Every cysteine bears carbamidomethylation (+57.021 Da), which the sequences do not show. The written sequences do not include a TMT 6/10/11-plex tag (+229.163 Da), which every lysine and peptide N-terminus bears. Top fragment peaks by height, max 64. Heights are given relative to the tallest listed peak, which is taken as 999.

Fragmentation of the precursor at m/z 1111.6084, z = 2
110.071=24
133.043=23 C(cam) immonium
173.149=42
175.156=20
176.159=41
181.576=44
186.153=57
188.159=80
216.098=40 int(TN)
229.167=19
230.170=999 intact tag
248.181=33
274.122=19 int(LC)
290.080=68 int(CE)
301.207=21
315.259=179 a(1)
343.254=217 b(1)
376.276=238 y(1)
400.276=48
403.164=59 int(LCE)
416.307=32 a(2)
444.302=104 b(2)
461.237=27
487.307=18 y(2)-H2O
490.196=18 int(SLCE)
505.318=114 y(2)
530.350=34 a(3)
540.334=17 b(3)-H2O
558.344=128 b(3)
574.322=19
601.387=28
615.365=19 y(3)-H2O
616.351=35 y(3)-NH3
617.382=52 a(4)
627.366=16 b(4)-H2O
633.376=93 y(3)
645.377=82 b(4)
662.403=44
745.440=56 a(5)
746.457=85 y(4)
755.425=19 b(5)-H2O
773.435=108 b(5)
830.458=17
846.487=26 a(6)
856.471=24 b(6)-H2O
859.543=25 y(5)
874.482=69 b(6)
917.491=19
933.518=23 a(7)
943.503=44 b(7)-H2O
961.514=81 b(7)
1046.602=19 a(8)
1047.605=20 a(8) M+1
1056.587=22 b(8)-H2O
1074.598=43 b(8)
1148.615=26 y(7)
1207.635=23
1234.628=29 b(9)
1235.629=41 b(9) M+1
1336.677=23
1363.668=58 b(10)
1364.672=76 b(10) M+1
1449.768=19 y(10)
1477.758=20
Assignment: LTNSQTSLCEILQEK (prob. 99%)
Modified residues: only the fixed ones; Chemical formula: C89[13C]8H166N22[15N]2O32S; Theoretical neutral mass: 2221.2030 Da; Explained intensity: 84%; Cleavages seen: 14 of 14; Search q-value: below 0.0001; Protein match: Adenylate cyclase type 9 (Adcy9, P51830); Residues: 685-699; Neutral mass: 2221.202 Da

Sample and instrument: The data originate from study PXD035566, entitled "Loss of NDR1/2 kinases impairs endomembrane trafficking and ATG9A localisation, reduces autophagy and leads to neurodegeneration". Source species: Mus musculus. The sample: strain: C57BL/6J background; material: hippocampus; time: postnatal day 20; extract: total proteome (phospho-enrichment flow-through), high-pH reversed-phase fraction; tmt mix: 5 control and 5 Ndr1/2 double knockout hippocampi; fraction: high-pH fraction 4. The protein sample was treated with trypsin for digestion. MS instrument: Orbitrap Eclipse | fragmentation: HCD.